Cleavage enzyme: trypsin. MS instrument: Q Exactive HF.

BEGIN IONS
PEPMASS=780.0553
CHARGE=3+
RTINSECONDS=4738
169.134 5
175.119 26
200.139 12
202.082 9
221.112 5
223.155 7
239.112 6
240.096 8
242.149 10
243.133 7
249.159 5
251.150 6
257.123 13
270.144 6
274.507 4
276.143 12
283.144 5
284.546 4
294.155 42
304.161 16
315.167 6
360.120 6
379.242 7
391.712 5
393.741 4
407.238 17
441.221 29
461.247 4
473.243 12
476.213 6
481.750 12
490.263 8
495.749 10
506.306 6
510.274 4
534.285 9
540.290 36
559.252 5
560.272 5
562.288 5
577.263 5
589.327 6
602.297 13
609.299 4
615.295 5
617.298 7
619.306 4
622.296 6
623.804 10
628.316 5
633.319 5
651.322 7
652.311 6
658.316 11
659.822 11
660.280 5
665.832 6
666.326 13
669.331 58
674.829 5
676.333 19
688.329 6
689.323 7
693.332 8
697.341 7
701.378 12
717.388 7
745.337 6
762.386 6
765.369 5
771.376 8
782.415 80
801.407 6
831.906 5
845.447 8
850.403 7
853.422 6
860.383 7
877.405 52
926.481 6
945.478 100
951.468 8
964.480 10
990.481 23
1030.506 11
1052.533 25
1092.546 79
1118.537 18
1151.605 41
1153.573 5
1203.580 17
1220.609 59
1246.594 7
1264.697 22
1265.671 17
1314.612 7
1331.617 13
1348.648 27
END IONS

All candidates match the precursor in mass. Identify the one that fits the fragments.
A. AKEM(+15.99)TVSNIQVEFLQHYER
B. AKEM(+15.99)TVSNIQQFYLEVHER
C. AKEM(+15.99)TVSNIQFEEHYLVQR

Best fit: B

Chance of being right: 0.99
Fragment assignments: y1 = 175.119 | b2 = 200.139 | int. SN = 202.082 | y3(2+) = 221.112 | int. IQ = 242.149 | int. LE = 243.133 | int. QQ = 257.123 | y2 = 304.161 | int. SNI = 315.167 | y6(2+) = 391.712 | y3 = 441.221 | y7(2+) = 473.243 | b4 = 476.213 | b9(2+) = 495.749 | y4 = 540.290 | b5-H2O = 559.252 | b5 = 577.263 | y9-NH3(2+) = 602.297 | b11-NH3(2+) = 615.295 | b11(2+) = 623.804 | y5-H2O = 651.322 | y5-NH3 = 652.311 | b6-H2O = 658.316 | y10-H2O(2+) = 665.832 | y10-NH3(2+) = 666.326 | y5 = 669.331 | y10(2+) = 674.829 | b6 = 676.333 | b12-H2O(2+) = 688.329 | b12(2+) = 697.341 | y6 = 782.415 | y13(2+) = 831.906 | b8-NH3 = 860.383 | b8 = 877.405 | y7 = 945.478 | b9 = 990.481 | y8 = 1092.546 | b10 = 1118.537 | y9-NH3 = 1203.580 | y9 = 1220.609 | b11 = 1246.594 | y10-NH3 = 1331.617 | y10 = 1348.648
Looks chimeric with: GVHIVTVNEYLASR/2 at m/z 779.43, with b3 = 294.155 | b4 = 407.238 | b5 = 506.306 | y9 = 1052.533 | y10 = 1151.605